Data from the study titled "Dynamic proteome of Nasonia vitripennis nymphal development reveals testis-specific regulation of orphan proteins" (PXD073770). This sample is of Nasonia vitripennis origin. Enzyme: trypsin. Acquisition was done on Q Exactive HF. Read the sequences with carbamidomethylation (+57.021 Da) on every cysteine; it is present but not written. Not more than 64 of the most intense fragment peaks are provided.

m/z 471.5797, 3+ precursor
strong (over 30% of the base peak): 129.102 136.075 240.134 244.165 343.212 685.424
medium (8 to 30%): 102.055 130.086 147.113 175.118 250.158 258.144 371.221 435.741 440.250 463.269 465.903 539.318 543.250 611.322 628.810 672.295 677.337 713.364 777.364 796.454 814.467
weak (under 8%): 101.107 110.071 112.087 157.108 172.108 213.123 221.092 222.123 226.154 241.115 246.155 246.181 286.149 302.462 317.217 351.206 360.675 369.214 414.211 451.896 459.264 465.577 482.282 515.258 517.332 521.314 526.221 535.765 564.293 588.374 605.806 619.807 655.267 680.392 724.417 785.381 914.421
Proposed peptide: REQEELERPAR
Est. probability: 0.99
Monoisotopic mass: 1411.7168 Da; Precursor error: +0.3 ppm; Explained intensity: 33%; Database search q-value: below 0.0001; Source protein: ATP synthase F(0) complex subunit e, mitochondrial (100120143, A0A7M6UDK3); Location: 47-57; Neutral mass: 1411.717 Da
Marked peaks:
175.118 y1
246.155 y2
343.212 y3
172.108 y3++
250.158 y4++
371.221 y6++
435.741 y7++
564.293 y9++
628.810 y10++
286.149 b2
414.211 b3
543.250 b4
672.295 b5
785.381 b6
914.421 b7
535.765 b8++
619.807 b10++
157.108 y1-H2O
482.282 y4-NH3
611.322 y5-NH3
724.417 y6-NH3
526.221 b4-NH3
655.267 b5-NH3
515.258 a4
465.577 prec-H2O+++
465.903 prec-NH3+++
102.055 imm E
112.087 imm R-NH3